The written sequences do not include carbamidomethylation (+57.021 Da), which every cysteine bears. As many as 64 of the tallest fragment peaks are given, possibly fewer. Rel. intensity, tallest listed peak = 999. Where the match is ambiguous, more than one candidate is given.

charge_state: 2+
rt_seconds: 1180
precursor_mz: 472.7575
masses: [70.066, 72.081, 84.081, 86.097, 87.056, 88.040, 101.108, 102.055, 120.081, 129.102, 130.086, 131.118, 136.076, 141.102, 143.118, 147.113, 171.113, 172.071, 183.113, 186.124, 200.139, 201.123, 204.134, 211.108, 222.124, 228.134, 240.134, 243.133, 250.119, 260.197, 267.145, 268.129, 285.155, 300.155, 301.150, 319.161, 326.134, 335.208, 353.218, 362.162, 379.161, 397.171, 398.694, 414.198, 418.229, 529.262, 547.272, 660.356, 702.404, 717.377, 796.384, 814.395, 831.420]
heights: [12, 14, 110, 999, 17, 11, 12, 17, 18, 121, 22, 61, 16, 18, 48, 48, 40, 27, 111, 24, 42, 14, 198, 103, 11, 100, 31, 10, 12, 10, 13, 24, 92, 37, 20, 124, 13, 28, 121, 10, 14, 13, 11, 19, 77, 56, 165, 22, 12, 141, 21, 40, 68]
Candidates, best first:
1) LNGIEVDGK [high]
Mods: none | Elemental formula: C40H69N11O15 | Calculated monoisotopic mass: 943.4975 Da | Precursor mass error: +3.2 ppm | Cleavages seen: 8 of 8 | Protein: Extracellular solute-binding protein family 1 (Cthe_1020, A3DE73) | Residues: 198-206 | Taxon: Acetivibrio thermocellus | Order not shown by the fragments: none
Peak labels:
ion	m/z
y1	147.113
y2	204.134
y3	319.161
y4	418.229
y5	547.272
y6	660.356
y7	717.377
y8	831.420
b2	228.134
b3	285.155
y1-H2O	129.102
y1-NH3	130.086
y2-H2O	186.124
y3-H2O	301.150
y5-H2O	529.262
y8-NH3	814.395
b2-NH3	211.108
b3-H2O	267.145
b3-NH3	268.129
a2	200.139
internal GI-CO	143.118
internal GI	171.113
internal NG	172.071
internal IE	243.133
internal GIE	300.155
internal NGIE	414.198
imm(V)	72.081
imm(K-NH3)	84.081
imm(L/I)	86.097
imm(N)	87.056
imm(D)	88.040
imm(K)	101.108
imm(E)	102.055

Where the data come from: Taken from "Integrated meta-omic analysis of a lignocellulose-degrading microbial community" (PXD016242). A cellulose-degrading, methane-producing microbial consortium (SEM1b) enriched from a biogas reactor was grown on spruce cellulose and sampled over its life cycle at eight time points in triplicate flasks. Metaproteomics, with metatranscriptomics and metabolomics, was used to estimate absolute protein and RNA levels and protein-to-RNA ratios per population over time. Experimental condition: organism: SEM1b microbial consortium (Ruminiclostridium thermocellum, Coprothermobacter proteolyticus, Methanothermobacter thermautotrophicus and others); material: cells from culture; medium: spruce cellulose medium; time: 23 h. Protease: trypsin. Precursors were fragmented using HCD; instrument: Q Exactive.